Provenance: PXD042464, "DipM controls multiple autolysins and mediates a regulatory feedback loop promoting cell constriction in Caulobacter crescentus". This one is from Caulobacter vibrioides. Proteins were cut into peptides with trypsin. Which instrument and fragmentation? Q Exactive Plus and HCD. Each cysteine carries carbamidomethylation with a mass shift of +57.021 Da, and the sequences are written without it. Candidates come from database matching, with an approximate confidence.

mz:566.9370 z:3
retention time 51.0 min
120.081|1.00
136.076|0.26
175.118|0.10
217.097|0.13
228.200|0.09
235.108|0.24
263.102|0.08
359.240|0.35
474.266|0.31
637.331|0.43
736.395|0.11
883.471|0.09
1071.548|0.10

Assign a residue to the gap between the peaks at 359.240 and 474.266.
The residue mass of aspartate (D) is 115.027, which matches the gap of 115.026.

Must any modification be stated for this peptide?
No.

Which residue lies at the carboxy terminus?
Arginine (R).

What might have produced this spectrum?
FDPMHSTFVYDAIR
Conf.: 99%

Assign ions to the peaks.
ion	m/z
Imm-F	120.081
Imm-Y	136.076
y_1	175.118
a_2	235.108
b_2	263.102
y_3	359.240
y_4	474.266
y_5	637.331
y_6	736.395
y_7	883.471
y_9	1071.548